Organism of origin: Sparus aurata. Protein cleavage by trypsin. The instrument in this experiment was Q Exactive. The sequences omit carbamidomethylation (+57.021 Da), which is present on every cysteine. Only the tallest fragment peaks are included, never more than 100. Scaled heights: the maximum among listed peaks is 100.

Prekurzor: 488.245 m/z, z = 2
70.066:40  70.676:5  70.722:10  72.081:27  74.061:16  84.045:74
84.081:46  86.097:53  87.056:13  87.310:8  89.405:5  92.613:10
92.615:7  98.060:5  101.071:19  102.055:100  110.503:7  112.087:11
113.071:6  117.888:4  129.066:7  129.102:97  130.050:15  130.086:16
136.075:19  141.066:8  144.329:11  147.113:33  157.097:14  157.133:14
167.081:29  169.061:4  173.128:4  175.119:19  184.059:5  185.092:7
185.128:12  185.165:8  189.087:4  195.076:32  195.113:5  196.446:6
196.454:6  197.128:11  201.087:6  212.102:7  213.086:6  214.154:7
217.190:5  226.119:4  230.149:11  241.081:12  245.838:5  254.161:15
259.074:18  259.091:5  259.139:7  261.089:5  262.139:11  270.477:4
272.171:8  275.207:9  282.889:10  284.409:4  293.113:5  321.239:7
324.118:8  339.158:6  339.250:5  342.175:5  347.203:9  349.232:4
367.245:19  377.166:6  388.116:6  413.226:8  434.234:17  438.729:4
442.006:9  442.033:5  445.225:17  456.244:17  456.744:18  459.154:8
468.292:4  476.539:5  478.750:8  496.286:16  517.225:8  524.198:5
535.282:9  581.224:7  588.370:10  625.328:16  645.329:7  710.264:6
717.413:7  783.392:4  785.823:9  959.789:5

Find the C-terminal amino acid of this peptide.
Lysine, written K.

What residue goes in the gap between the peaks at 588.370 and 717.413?
It works out to 129.043, which fits glutamate (E) (residue mass 129.043).

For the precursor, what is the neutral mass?
The expression (m/z − 1.00728) × 2 evaluates to 974.475 Da.

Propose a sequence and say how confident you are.
[Gln->pyro-Glu]-QM[Oxidation]EAEIKK (firm)

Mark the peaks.
ion	m/z
y1+	147.113
y2+	275.207
y5+	588.370
y6+	717.413
b2+	259.074
b3+	388.116
b4+	459.154
y1-H2O+	129.102
y1-NH3+	130.086
b2-CH4SO+	195.076
b3-CH4SO+	324.118
b5-CH4SO+	524.198
a1+	84.045
prec-CH4SO++	456.244
imm K-NH3	84.081
imm L/I	86.097
imm Q	101.071
imm E	102.055
prec-CH4SO++ isotope	456.744

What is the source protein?
Charged multivesicular body protein 2Ba (CHMP2B, A0A671XD41), residues 42 to 49.

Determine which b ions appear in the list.
b2, b3 and b4.

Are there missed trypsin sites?
The enzyme failed to cut after K7, giving a count of 1.

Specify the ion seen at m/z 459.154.
m/z 459.154, ion b4+, the first 4 residues (QMEA), charge 1+.